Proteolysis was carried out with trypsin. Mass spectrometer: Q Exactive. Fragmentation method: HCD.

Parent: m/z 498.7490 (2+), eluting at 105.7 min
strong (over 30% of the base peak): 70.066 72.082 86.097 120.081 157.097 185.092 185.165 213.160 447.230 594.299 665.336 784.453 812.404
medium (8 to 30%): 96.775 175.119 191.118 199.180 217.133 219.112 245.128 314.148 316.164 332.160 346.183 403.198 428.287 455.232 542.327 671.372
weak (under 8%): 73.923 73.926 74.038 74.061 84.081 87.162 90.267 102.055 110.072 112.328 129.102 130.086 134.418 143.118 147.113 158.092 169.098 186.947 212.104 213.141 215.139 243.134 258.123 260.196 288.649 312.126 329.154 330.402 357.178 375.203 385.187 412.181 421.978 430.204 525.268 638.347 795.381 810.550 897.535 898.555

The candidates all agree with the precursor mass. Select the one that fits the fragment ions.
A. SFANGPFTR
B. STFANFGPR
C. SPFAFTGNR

Chosen: C (SPFAFTGNR). Ion matches (b and y): 3 for A, 2 for B and 10 for C.

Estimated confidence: 0.99
Explained peaks: {"70.066": "imm P", "74.061": "imm T", "120.081": "imm F", "157.097": "a2", "158.092": "y1-NH3", "175.119": "y1", "185.092": "b2", "191.118": "internal FA-CO", "217.133": "internal PF-CO", "219.112": "internal FA", "245.128": "internal PF", "288.649": "y5-H2O(2+)", "314.148": "b3-H2O", "316.164": "internal PFA", "329.154": "y3-NH3", "332.160": "b3", "346.183": "y3", "375.203": "a4", "385.187": "b4-H2O", "403.198": "b4", "430.204": "y4-NH3", "447.230": "y4", "455.232": "y8(2+)", "594.299": "y5", "665.336": "y6", "795.381": "y7-NH3", "812.404": "y7"}